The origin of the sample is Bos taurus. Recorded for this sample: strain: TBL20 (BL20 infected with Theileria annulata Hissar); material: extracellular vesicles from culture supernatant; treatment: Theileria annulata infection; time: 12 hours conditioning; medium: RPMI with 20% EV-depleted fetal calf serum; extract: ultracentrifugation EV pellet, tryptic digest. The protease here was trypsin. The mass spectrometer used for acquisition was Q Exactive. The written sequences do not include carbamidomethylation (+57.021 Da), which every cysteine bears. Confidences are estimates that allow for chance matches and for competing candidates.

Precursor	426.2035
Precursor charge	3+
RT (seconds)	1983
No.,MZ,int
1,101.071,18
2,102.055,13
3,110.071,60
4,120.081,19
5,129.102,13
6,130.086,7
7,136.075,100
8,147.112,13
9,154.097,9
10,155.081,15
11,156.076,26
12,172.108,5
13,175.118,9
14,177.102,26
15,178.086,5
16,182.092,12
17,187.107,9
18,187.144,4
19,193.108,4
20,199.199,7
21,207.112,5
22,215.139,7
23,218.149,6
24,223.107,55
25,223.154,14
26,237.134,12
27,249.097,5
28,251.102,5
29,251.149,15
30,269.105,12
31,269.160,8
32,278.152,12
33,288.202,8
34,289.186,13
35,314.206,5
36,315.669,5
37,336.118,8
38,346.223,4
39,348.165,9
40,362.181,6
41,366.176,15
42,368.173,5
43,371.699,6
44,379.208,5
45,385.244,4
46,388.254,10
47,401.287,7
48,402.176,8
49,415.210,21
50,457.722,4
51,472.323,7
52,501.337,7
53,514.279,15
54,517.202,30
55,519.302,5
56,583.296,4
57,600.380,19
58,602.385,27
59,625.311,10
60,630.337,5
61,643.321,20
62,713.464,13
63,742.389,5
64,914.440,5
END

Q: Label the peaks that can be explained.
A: 147.112 y1, 278.152 y2, 415.210 y3, 514.279 y4, 643.321 y5, 742.389 y6, 371.699 y6++, 914.440 y8, 457.722 y8++, 129.102 y1-H2O, 130.086 y1-NH3, 625.311 y5-H2O, 182.092 b2-H2O, 402.176 b4-H2O, 517.202 b5-H2O, 101.071 a1, 172.108 a2, 237.134 int VH, 269.105 int HM, 336.118 int YGD, 348.165 int EVH-H2O, 366.176 int EVH, 368.173 int VHM, 102.055 Imm-E, 110.071 Imm-H, 136.075 Imm-Y

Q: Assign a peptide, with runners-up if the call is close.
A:
- QAYGDVEVHMK (99%)
Likely interfering peptide: SYTLVAAK [z=2] - 218.149 y2, 251.102 b2, 289.186 y3, 388.254 y4, 501.337 y5, 602.385 y6